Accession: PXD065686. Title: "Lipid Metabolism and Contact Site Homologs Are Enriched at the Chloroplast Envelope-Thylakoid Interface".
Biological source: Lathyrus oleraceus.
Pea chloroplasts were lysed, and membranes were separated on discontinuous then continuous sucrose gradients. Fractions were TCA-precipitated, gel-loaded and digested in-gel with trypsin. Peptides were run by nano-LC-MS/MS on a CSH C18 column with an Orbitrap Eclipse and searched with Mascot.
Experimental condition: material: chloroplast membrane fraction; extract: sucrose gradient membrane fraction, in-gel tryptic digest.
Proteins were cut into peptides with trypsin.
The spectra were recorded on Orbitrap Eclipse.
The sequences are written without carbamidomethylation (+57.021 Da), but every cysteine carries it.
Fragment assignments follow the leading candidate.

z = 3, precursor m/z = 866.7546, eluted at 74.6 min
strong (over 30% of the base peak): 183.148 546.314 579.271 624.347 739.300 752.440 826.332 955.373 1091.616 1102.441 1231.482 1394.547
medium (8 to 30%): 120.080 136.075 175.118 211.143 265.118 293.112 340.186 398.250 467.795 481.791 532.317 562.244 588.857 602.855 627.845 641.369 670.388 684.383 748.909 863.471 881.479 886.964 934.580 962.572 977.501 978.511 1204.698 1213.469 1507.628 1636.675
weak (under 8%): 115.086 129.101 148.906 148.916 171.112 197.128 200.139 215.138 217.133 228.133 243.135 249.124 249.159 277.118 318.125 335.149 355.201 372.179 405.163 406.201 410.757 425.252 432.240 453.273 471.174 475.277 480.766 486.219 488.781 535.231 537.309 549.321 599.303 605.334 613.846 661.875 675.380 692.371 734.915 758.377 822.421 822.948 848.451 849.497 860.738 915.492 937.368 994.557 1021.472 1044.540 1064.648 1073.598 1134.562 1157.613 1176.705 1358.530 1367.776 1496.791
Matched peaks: {"175.118": "y1 +R", "335.149": "y2 +C", "579.271": "y4 +PF", "739.300": "y5 +C", "826.332": "y6 +S", "955.373": "y7 +E", "1102.441": "y8 +F", "1231.482": "y9 +E", "1394.547": "y10 +Y", "1507.628": "y11 +I", "1636.675": "y12 +E", "171.112": "b2 +LG", "398.250": "b4 +AR", "624.347": "b6 +PE", "752.440": "b7 +K", "849.497": "b8 +P", "425.252": "b8++", "962.572": "b9 +I", "481.791": "b9++", "1091.616": "b10 +E", "546.314": "b10++", "1204.698": "b11 +I", "602.855": "b11++", "1367.776": "b12 +Y", "684.383": "b12++", "1496.791": "b13 +E", "748.909": "b13++", "886.964": "b15++ +FE", "318.125": "y2-NH3", "562.244": "y4-NH3", "937.368": "y7-H2O", "1213.469": "y9-H2O", "1073.598": "b10-H2O", "537.309": "b10-H2O++", "675.380": "b12-H2O++", "934.580": "a9", "1176.705": "a11", "860.738": "precursor-H2O+++", "183.148": "PI-CO internal", "211.143": "PI internal", "215.138": "IE-CO internal", "243.135": "IE internal", "249.124": "EF-CO internal", "265.118": "YE-CO internal", "277.118": "EF internal", "293.112": "YE internal", "340.186": "PIE internal", "453.273": "PIEI internal", "120.080": "immonium F", "136.075": "immonium Y"}
Rank 1: LGARPEKPIEIYEFESCPFCR, near certain, 99%
Mods: only the fixed ones | Chemical formula: C116H176N30O34S2 | Mass error: +0.5 ppm | Explained intensity: 74% | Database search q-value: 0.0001 | From protein: GST N-terminal domain-containing protein (KIW84_062223, A0A9D4W6H8) | Position in protein: 129-149 | Residues the ladder does not order: L1-G2, A3-R4, P5-E6, P18-F19